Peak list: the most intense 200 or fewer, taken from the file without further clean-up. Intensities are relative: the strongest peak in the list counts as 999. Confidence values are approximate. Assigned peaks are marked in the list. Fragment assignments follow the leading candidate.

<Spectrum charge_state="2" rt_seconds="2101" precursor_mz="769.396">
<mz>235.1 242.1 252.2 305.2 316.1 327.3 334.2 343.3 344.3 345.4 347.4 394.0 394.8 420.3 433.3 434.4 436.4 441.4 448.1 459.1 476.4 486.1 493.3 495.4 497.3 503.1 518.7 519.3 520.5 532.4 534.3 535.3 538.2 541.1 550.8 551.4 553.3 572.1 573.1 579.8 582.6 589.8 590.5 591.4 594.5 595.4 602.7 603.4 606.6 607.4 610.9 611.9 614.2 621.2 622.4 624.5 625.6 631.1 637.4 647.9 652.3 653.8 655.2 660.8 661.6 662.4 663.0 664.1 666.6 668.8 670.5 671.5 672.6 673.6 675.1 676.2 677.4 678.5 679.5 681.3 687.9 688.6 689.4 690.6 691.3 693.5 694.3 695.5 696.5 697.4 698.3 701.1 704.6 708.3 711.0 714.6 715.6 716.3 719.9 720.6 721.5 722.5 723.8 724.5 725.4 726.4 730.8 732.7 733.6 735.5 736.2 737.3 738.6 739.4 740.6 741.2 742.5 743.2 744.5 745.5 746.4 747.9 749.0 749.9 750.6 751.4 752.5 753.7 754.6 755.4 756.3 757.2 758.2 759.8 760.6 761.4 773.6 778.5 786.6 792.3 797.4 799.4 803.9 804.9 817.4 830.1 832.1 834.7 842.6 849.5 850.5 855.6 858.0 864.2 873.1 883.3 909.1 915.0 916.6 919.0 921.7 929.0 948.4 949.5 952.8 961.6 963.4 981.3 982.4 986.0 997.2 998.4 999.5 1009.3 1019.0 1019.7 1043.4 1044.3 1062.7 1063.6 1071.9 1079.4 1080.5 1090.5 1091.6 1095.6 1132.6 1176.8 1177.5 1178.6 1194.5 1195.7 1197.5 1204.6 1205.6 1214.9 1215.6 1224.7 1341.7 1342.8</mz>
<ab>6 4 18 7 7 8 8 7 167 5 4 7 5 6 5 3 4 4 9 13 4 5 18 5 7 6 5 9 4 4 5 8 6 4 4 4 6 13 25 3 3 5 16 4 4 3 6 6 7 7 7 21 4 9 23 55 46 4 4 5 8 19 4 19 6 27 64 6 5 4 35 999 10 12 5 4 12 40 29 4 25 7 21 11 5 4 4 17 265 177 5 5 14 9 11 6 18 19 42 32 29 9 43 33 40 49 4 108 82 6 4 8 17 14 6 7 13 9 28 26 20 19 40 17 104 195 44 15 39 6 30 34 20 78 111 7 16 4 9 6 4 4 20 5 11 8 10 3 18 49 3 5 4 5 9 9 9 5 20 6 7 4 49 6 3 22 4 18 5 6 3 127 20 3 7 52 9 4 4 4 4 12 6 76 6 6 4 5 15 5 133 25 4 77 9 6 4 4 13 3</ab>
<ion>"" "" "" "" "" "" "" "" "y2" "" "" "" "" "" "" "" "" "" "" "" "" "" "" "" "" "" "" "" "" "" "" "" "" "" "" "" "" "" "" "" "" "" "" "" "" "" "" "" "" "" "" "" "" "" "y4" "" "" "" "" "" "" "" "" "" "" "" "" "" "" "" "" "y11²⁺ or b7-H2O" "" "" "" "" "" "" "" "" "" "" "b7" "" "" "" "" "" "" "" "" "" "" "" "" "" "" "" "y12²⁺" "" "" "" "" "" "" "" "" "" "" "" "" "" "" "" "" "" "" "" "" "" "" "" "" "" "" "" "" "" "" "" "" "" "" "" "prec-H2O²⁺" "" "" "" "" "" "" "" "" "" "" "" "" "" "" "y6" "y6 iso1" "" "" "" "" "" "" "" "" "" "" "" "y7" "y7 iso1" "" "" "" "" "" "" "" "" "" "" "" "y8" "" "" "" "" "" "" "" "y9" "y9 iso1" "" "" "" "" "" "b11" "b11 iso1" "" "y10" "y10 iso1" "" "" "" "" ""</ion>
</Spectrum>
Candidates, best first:
- VPHNAAVQVYDYR(+6) (very strong)
Chemical formula: C63[13C]6H102N20O20
Explained intensity: 37%
Bond coverage: 8 of 12
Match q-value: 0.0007
From protein: Major vault protein (Mvp, Q9EQK5)
Location: 462-474
Measured neutral mass: 1536.777 Da
Residues the ladder does not order: P2-H3, Q8-V9, Y10-D11, Y12-R13

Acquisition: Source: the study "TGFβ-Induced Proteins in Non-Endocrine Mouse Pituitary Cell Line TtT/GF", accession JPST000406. Taxon: Mus musculus. Experimental condition: strain: TtT/GF; material: cultured cells; silac mix: vehicle (light) and SB431542 TGFβ receptor I inhibitor (heavy); fraction: fraction 15. Proteolysis: trypsin. Which instrument? LTQ Orbitrap. Fragment m/z values are accurate only to about 0.5.